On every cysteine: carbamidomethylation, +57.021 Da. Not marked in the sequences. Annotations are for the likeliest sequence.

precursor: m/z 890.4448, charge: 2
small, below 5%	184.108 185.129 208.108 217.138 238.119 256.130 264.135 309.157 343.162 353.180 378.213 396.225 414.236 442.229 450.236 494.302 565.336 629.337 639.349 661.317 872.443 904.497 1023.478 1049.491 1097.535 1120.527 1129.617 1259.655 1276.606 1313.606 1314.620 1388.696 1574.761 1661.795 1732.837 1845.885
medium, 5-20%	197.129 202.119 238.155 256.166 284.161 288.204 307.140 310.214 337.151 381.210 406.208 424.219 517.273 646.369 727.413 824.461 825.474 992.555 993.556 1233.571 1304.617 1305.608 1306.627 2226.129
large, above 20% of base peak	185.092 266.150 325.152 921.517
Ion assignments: 639.349 y5+; 1097.535 y9+; 1313.606 y11+; 208.108 b2-H2O+; 337.151 b3-NH3+; 450.236 b4-NH3+; 1314.620 y11+ isotope
First choice: QPQLSETEIDIYTSR, probability 60%; else another sequence or form, probability 40%
Observed mass: 1778.875 Da

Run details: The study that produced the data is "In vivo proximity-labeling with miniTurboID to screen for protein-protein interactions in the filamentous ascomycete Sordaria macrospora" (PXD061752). The specimen is from Sordaria macrospora. Experimental condition: material: mycelium, biotin affinity-enriched proteins; medium: Biomalt maize medium. The protein sample was treated with trypsin for digestion. The instrument used was Q Exactive HF. Fragment peaks have been charge-reduced to 1+ wherever their charge could be determined.